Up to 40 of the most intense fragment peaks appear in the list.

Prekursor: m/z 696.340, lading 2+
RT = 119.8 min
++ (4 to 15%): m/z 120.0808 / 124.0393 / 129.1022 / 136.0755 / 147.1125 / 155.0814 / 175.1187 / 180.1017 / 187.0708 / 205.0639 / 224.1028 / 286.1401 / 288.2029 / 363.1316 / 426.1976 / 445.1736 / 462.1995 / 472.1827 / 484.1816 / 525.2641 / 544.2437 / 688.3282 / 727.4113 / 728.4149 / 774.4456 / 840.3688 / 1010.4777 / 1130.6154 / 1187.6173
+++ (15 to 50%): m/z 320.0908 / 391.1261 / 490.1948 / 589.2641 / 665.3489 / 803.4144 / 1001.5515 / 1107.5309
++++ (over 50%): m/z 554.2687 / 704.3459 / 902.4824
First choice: GM[Oxidation]DAVVVPGGFGNR (confidence 0.99)
PTMs: oxidation on M2; Elemental formula: C59H94N18O19S; Monoisotopic mass: 1390.6663 Da; Explained intensity: 61%; Cleavages seen: 7 of 13; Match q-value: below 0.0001; Observed mass: 1390.665 Da; Order taken from the database: G1-M2, P8-N13
Interpreted peaks: {"175.1187": "y1 +R", "704.3459": "y7", "803.4144": "y8 +V", "902.4824": "y9 +V", "1001.5515": "y10 +V", "1187.6173": "y12 +DA", "205.0639": "b2 +GM[Oxidation]", "320.0908": "b3 +D", "391.1261": "b4 +A", "490.1948": "b5 +V", "589.2641": "b6 +V", "688.3282": "b7 +V", "426.1976": "b5-CH4SO", "472.1827": "b5-H2O", "525.2641": "b6-CH4SO", "363.1316": "a4", "462.1995": "a5", "155.0814": "int(PG)", "187.0708": "int(DA)", "286.1401": "int(DAV)", "120.0808": "Imm-F"}

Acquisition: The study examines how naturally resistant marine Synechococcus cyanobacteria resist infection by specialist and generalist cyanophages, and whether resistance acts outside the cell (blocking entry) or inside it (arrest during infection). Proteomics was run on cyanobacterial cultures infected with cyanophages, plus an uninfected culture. The sample: organism: Synechococcus; treatment: cyanophage infection. Protein cleavage by trypsin. Acquired on Q Exactive with HCD.